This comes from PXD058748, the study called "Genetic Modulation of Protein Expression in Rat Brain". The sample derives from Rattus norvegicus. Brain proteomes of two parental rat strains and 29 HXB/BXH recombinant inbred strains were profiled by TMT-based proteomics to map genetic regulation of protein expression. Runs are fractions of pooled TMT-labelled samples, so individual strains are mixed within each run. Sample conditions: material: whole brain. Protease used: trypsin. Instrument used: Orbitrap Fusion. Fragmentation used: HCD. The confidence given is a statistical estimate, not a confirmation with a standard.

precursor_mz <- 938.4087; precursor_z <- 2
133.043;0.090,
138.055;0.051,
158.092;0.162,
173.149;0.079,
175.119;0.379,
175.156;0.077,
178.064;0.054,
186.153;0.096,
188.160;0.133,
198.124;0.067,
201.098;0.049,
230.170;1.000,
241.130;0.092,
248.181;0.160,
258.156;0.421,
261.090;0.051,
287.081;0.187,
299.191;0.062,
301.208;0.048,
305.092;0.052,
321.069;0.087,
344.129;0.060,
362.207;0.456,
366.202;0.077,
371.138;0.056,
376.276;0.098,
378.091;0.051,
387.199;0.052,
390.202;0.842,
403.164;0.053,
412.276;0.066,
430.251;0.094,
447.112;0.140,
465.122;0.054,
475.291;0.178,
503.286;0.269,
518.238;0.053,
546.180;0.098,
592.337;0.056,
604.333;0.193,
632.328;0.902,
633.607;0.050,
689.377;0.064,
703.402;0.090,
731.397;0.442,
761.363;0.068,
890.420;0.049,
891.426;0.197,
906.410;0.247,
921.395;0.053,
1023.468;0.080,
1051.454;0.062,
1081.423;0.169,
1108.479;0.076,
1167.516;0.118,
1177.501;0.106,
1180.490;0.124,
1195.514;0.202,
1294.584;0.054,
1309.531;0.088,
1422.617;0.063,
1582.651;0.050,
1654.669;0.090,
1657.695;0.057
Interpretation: (+229.16)-C(+57.02)IEVC(+57.02)C(+57.02)GSVM(+15.99)EMR (0.65); or (+229.16)-C(+57.02)IEVC(+57.02)C(+57.02)GSVMEM(+15.99)R (0.30)
Observed mass: 1874.803 Da
Assignments for the leading candidate: [(133.043, "imm C(cam)"), (158.092, "y1-NH3"), (175.119, "y1"), (230.170, "whole tag"), (261.090, "int EM"), (287.081, "int C(+57.02)GS-H2O"), (305.092, "int C(+57.02)GS"), (321.069, "int C(+57.02)C(+57.02)"), (362.207, "a1"), (378.091, "int C(+57.02)C(+57.02)G"), (390.202, "b1"), (465.122, "int C(+57.02)C(+57.02)GS"), (475.291, "a2"), (503.286, "b2"), (518.238, "y4-CH4SO"), (604.333, "a3"), (632.328, "b3"), (703.402, "a4"), (731.397, "b4"), (761.363, "y7-CH4SO"), (891.426, "b5"), (906.410, "precursor-CH4SO²⁺"), (921.395, "y8-CH4SO"), (1023.468, "a6"), (1051.454, "b6"), (1081.423, "y9-CH4SO"), (1108.479, "b7"), (1167.516, "a8"), (1177.501, "b8-H2O"), (1180.490, "y10-CH4SO"), (1195.514, "b8"), (1294.584, "b9"), (1309.531, "y11-CH4SO"), (1422.617, "y12-CH4SO")]